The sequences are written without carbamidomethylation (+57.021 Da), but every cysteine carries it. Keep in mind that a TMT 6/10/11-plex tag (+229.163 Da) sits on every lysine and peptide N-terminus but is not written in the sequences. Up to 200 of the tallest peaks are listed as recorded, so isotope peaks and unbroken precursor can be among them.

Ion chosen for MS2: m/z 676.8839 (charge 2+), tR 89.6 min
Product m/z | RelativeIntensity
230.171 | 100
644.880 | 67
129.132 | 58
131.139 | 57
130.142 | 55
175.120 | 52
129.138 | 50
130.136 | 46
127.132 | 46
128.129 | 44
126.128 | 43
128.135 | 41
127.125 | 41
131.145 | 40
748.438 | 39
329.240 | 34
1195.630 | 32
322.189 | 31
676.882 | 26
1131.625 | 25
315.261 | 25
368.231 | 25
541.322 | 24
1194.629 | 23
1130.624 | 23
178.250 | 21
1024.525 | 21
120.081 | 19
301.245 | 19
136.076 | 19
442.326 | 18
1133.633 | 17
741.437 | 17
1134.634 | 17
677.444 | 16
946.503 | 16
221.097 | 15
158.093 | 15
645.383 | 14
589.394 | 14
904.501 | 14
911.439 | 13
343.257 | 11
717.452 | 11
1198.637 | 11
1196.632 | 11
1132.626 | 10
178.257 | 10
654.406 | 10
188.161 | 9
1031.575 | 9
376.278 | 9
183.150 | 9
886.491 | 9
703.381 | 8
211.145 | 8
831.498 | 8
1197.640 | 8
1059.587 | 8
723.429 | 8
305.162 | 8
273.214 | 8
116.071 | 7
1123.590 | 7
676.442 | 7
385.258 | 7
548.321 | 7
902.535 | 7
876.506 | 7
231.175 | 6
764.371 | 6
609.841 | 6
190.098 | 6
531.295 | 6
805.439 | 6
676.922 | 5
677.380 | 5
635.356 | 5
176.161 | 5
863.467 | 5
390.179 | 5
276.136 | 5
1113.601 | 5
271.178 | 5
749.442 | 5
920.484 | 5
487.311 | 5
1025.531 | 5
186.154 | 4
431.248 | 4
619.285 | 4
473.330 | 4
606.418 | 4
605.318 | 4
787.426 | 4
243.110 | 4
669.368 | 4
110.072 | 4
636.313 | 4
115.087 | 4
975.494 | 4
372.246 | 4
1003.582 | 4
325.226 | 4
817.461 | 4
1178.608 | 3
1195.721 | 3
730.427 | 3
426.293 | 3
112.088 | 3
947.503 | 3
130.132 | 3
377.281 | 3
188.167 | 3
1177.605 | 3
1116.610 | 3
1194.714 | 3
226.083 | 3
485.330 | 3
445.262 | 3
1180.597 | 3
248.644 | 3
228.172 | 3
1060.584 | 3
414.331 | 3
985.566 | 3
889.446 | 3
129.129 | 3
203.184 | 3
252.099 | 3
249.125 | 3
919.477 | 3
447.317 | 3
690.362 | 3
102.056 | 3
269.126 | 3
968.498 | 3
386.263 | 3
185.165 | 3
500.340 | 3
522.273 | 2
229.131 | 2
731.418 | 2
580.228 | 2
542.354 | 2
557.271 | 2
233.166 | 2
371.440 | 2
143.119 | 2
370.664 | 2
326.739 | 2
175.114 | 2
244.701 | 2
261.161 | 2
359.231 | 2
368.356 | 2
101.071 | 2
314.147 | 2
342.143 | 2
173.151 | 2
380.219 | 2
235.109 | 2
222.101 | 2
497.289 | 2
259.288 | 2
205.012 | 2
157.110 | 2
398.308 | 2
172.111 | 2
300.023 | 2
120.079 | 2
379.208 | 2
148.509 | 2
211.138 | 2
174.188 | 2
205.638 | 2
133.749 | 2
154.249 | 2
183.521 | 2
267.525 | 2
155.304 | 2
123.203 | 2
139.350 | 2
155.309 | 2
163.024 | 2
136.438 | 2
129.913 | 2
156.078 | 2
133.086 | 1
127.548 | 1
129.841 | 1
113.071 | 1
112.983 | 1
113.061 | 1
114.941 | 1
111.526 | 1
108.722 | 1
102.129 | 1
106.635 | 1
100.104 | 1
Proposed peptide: VIFQNAEFR
Assignment confidence: 0.99
Mods: only the fixed ones
Molecular formula: C60[13C]4H98N15[15N]O16
Precursor mass error: +6.0 ppm
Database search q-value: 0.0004
Protein: ABC transporter related (Dhaf_1085, B8FZS1)
Precursor neutral mass: 1351.753 Da
Stretches of unproven order: none
Annotated peaks: {"175.120": "y1", "322.189": "y2", "522.273": "y4", "636.313": "y5", "764.371": "y6", "911.439": "y7", "1024.525": "y8", "329.240": "b1", "442.326": "b2", "589.394": "b3", "717.452": "b4", "831.498": "b5", "902.535": "b6", "1031.575": "b7", "157.110": "y1-H2O", "158.093": "y1-NH3", "305.162": "y2-NH3", "619.285": "y5-NH3", "301.245": "a1", "414.331": "a2", "1003.582": "a7", "676.882": "p++", "314.147": "int(QNA)", "390.179": "int(FQN)", "101.071": "immonium Q", "102.056": "immonium E", "112.088": "immonium R-NH3", "120.081": "immonium F", "230.171": "intact tag", "126.128": "tag reporter", "127.125": "tag reporter", "127.132": "tag reporter", "128.129": "tag reporter", "128.135": "tag reporter", "129.129": "tag reporter", "129.132": "tag reporter", "129.138": "tag reporter", "130.132": "tag reporter", "130.136": "tag reporter", "130.142": "tag reporter", "131.139": "tag reporter", "131.145": "tag reporter", "231.175": "intact tag 13C", "677.380": "p++ 13C", "1025.531": "y8 13C"}

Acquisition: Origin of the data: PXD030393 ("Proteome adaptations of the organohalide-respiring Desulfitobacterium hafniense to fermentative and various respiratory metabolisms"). Source species: Desulfitobacterium hafniense DCB-2. Proteins were cut into peptides with trypsin. Fragment spectra were generated by HCD and measured on Orbitrap Fusion Lumos.